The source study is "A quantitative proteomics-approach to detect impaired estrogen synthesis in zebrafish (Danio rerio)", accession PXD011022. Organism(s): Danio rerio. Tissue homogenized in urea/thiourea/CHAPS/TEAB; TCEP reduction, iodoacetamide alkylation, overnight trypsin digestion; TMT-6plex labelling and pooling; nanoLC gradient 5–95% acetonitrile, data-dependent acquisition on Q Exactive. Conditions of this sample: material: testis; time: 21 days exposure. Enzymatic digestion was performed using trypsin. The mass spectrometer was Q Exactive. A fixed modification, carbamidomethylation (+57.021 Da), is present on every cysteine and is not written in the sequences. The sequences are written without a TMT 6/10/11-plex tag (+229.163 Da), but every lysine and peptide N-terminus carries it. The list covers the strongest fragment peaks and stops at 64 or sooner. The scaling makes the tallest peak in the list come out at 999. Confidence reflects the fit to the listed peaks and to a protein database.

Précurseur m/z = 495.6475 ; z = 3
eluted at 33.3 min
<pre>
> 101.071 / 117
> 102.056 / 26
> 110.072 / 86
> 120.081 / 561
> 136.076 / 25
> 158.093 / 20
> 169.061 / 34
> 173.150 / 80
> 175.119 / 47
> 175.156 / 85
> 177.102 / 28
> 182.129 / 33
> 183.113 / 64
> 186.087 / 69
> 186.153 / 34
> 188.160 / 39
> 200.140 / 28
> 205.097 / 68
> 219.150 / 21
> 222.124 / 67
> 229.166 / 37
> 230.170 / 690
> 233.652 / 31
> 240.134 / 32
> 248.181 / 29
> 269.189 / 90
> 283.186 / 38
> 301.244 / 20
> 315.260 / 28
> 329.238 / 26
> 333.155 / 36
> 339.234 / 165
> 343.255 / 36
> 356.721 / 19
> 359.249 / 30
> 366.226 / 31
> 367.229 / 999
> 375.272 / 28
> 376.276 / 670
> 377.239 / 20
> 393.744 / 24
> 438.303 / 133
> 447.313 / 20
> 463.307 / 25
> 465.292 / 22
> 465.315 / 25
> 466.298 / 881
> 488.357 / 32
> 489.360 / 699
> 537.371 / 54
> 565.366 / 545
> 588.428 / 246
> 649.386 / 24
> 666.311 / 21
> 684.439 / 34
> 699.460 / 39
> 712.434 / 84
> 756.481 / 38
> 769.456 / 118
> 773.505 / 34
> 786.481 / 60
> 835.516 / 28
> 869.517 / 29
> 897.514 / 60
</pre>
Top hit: HVVFGQVLK 99%
Molecular formula: C65[13C]8H119N15[15N]2O15; Calculated monoisotopic mass: 1483.9281 Da; Precursor error: -5.0 ppm; Backbone bonds with an ion: 8 of 8; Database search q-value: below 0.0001; From protein: Peptidyl-prolyl cis-trans isomerase D (ppid, Q6IQL7); Protein positions: 146-154; Organism: Danio rerio
Annotated peaks: imm. Q (101.07), imm. H (110.07), imm. F (120.08), internal GQ-CO (158.09), internal FG-CO (177.10), internal GQ (186.09), internal FG (205.10), intact tag (230.17), b2(2+) (233.65), b3(2+) (283.19), internal FGQ (333.16), a1 (339.23), b4(2+) (356.72), y1-NH3 (359.25), b1 (367.23), y1 (376.28), a2 (438.30), b2 (466.30), y2 (489.36), a3 (537.37), b3 (565.37), y3 (588.43), a4 (684.44), y4-NH3 (699.46), b4 (712.43), y5-NH3 (756.48), b5 (769.46), y5 (773.51), a6 (869.52), b6 (897.51)